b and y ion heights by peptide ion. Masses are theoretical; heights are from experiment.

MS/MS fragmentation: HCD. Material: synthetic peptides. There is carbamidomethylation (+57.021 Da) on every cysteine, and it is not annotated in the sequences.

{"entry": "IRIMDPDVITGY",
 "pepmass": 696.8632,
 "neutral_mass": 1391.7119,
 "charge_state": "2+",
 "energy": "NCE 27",
 "msms": [[182.081,38,"y(1)"],[239.103,30,"y(2)"],[270.192,1,"b(2)"],[340.150,45,"y(3)"],[421.215,6,"b(7)++"],[453.234,8,"y(4)"],[470.750,25,"b(8)++"],[514.317,3,"b(4)"],[527.292,7,"b(9)++"],[577.816,30,"b(10)++"],[606.326,3,"b(11)++"],[629.344,38,"b(5)"],[764.383,3,"y(7)"],[841.424,48,"b(7)"],[940.492,100,"b(8)"],[1053.576,90,"b(9)"],[1154.624,17,"b(10)"],[1211.645,11,"b(11)"]]}

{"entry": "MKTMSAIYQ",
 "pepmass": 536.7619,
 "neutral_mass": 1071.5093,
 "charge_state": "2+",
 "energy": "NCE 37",
 "msms": [[147.076,100,"y(1)"],[260.143,7,"b(2)"],[310.140,44,"y(2)"],[361.190,5,"b(3)"],[492.231,1,"b(4)"],[579.263,1,"b(5)"],[650.300,11,"b(6)"],[763.384,9,"b(7)"],[813.381,2,"y(7)"],[926.447,1,"b(8)"]]}

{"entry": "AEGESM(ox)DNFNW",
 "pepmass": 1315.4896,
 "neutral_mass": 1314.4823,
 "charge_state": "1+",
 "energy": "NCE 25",
 "msms": [[319.140,6,"y(2)"],[387.151,5,"b(4)"],[466.208,5,"y(3)"],[621.218,19,"b(6)"],[736.245,39,"b(7)"],[842.314,13,"y(6)"],[850.288,47,"b(8)"],[929.346,28,"y(7)"],[997.357,100,"b(9)"],[1058.388,6,"y(8)"],[1111.400,78,"b(10)"],[1115.410,22,"y(9)"]]}

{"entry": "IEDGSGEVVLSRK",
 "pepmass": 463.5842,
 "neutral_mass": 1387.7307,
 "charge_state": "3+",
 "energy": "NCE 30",
 "msms": [[147.113,56,"y(1)"],[243.134,43,"b(2)"],[252.169,5,"y(4)++"],[301.703,11,"y(5)++"],[303.214,7,"y(2)"],[351.237,7,"y(6)++"],[358.161,5,"b(3)"],[390.246,39,"y(3)"],[415.758,4,"y(7)++"],[444.269,22,"y(8)++"],[487.785,16,"y(9)++"],[503.330,79,"y(4)"],[573.809,100,"y(11)++"],[602.398,74,"y(5)"],[638.331,67,"y(12)++"],[688.278,8,"b(7)"],[701.467,38,"y(6)"],[787.347,2,"b(8)"],[830.509,8,"y(7)"],[887.531,18,"y(8)"],[974.563,4,"y(9)"],[1031.584,3,"y(10)"]]}

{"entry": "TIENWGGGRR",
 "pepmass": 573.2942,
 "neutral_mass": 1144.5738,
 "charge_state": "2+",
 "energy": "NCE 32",
 "msms": [[175.119,85,"y(1)"],[215.139,67,"b(2)"],[344.182,13,"b(3)"],[344.686,15,"y(6)++"],[401.707,100,"y(7)++"],[445.263,9,"y(4)"],[458.225,14,"b(4)"],[466.228,67,"y(8)++"],[502.284,41,"y(5)"],[522.770,18,"y(9)++"],[644.304,4,"b(5)"],[802.407,13,"y(7)"],[931.449,30,"y(8)"],[971.469,25,"b(9)"]]}

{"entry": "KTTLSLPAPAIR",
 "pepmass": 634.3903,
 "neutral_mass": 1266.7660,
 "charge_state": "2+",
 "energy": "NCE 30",
 "msms": [[175.119,7,"y(1)"],[230.150,8,"b(2)"],[331.198,3,"b(3)"],[444.282,7,"b(4)"],[456.293,5,"y(4)"],[527.330,2,"y(5)"],[531.314,5,"b(5)"],[624.383,100,"y(6)"],[644.398,19,"b(6)"],[737.467,17,"y(7)"],[812.488,1,"b(8)"],[824.499,40,"y(8)"],[937.583,11,"y(9)"],[1038.631,25,"y(10)"],[1139.678,18,"y(11)"]]}

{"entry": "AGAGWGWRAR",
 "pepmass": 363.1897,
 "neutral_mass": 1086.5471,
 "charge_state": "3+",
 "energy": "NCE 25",
 "msms": [[129.066,11,"b(2)"],[175.119,2,"y(1)"],[200.103,1,"b(3)"],[323.183,3,"y(5)++"],[416.222,6,"y(6)++"],[444.733,36,"y(7)++"],[480.252,47,"y(8)++"],[508.762,100,"y(9)++"],[645.358,1,"y(5)"]]}

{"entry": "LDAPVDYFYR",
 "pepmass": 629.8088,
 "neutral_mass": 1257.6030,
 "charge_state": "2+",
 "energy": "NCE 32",
 "msms": [[175.119,12,"y(1)"],[229.118,100,"b(2)"],[300.155,16,"b(3)"],[338.182,7,"y(2)"],[397.208,2,"b(4)"],[480.235,67,"y(7)++"],[485.251,11,"y(3)"],[515.753,10,"y(8)++"],[611.304,1,"b(6)"],[648.314,42,"y(4)"],[763.341,72,"y(5)"],[862.409,40,"y(6)"],[959.462,78,"y(7)"],[1030.499,27,"y(8)"],[1145.526,18,"y(9)"]]}